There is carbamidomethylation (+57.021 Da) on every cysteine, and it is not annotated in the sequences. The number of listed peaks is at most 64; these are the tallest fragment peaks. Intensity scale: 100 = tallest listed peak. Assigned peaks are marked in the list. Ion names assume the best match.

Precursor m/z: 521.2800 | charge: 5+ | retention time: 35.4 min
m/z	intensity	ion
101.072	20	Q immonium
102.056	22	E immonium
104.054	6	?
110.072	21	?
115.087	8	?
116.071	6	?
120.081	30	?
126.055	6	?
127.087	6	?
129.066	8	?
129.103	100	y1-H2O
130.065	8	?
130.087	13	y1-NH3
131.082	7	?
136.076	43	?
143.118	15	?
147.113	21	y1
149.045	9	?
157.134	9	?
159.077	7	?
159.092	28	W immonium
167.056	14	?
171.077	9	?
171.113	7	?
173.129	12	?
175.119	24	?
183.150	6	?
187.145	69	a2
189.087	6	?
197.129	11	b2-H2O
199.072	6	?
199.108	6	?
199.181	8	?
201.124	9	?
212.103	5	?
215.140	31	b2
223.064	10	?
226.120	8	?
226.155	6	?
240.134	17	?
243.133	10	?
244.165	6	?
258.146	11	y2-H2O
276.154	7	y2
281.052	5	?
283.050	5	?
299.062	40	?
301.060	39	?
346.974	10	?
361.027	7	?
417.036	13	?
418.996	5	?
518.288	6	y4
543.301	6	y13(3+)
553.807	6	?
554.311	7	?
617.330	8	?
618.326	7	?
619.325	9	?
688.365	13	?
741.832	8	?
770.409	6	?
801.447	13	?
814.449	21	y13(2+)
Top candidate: TLESTWEKPQELKEKEKLEEK
Chance of being right: 0.90
Other contenders: none
Modified residues: none; Monoisotopic mass: 2601.3538 Da; Intensity explained: 40%; Bond coverage: 5 of 20; Protein match: Transcription elongation regulator 1 (TCERG1, O14776); Residues: 452-472; Species: Homo sapiens; Observed mass: 2601.364 Da

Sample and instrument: Material from Homo sapiens was analysed. The sample: material: peripheral blood mononuclear cells; treatment: inflammatory stimulation; extract: nuclear proteins; method: Q Exactive LC-MS/MS. The sample was digested using trypsin. MS/MS fragmentation: HCD.